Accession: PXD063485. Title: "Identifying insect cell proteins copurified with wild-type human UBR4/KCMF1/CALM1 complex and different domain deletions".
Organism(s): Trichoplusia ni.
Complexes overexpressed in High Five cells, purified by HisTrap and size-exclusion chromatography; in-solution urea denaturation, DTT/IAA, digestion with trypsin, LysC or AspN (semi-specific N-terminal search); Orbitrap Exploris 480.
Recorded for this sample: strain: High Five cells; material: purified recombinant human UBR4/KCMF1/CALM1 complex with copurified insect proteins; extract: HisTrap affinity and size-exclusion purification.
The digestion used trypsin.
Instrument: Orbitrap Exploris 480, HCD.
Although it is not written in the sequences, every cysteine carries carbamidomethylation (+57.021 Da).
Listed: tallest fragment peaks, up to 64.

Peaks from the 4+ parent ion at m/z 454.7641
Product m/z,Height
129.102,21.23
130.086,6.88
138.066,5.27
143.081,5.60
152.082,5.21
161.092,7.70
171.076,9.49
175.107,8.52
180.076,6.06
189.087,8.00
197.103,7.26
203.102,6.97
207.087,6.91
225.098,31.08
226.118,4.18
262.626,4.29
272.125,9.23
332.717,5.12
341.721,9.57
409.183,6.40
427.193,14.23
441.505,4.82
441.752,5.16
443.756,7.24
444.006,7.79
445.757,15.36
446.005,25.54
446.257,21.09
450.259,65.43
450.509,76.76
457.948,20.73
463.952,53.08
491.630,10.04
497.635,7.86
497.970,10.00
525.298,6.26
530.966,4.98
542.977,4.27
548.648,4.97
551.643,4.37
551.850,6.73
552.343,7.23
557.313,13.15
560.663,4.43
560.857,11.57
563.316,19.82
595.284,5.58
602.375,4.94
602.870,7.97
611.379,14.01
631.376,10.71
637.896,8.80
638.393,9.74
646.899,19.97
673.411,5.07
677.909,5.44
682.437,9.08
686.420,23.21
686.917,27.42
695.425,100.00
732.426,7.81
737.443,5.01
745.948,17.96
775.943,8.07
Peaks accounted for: 682.437 -> y6, 341.721 -> y6^2+, 560.857 -> y10^2+, 611.379 -> y11^2+ +T, 646.899 -> y12^2+ +A, 695.425 -> y13^2+ +P, 463.952 -> y13^3+, 745.948 -> y14^2+ +T, 497.635 -> y14^3+, 225.098 -> b2 +HS, 427.193 -> b4 +TT, 262.626 -> b5^2+ +P, 595.284 -> b6 +A, 557.313 -> b16^3+, 129.102 -> y1-H2O, 130.086 -> y1-NH3, 552.343 -> y10-NH3^2+, 602.375 -> y11-H2O^2+, 602.870 -> y11-NH3^2+, 637.896 -> y12-H2O^2+, 686.420 -> y13-H2O^2+, 686.917 -> y13-NH3^2+, 737.443 -> y14-NH3^2+, 207.087 -> b2-H2O, 409.183 -> b4-H2O, 197.103 -> a2, 450.259 -> precursor-H2O^4+, 450.509 -> precursor-NH3^4+, 161.092 -> int ST-CO, 171.076 -> int ST-H2O, 175.107 -> int TT-CO, 189.087 -> int ST, 203.102 -> int TT, 497.970 -> y14^3+ 13C, 638.393 -> y12-H2O^2+ 13C
Ranked matches:
- HSTTPATPRGKPGRKPK - firm
Mods: none | Theoretical neutral mass: 1815.0227 Da | Error: +2.5 ppm | From protein: Chromodomain-helicase-DNA-binding protein Mi-2 homolog isoform X1 (LOC113504594, A0A7E5WPT3) | Location: 272-288